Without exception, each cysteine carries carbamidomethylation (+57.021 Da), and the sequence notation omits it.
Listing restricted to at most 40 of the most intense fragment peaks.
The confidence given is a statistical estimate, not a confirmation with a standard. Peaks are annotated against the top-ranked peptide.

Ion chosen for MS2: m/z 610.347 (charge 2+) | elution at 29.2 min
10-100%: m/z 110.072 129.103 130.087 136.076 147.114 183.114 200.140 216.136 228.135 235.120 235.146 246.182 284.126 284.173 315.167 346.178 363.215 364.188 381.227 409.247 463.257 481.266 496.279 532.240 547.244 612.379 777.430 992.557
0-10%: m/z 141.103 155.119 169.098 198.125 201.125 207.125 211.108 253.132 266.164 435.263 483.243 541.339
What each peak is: 147.114: y1 | 284.173: y2 | 381.227: y3 | 777.430: y7 | 992.557: y9 | 228.135: b2 | 315.167: b3 | 129.103: y1-H2O | 130.087: y1-NH3 | 266.164: y2-H2O | 363.215: y3-H2O | 211.108: b2-NH3 | 200.140: a2 | 284.126: internal PGE | 110.072: imm. H
Matches:
1. NLSKPGEIPHK: 0.99
Modified residues: none
Formula: C54H90N16O16
Theoretical neutral mass: 1218.6721 Da
Bond coverage: 6 of 10
From protein: Mitochondrial aspartate-glutamate transporter AGC1 (AGC1, Q5AL11)
Location: 468-478
Taxon: Candida albicans
Precursor neutral mass: 1218.679 Da

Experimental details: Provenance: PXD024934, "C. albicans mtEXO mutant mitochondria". Origin (species): Candida albicans. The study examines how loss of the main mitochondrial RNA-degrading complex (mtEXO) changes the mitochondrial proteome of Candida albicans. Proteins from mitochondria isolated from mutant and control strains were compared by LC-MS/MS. Experimental condition: material: isolated mitochondria; extract: FASP trypsin digest. For digestion, trypsin was used. Data were collected with HCD fragmentation on LTQ Orbitrap Elite.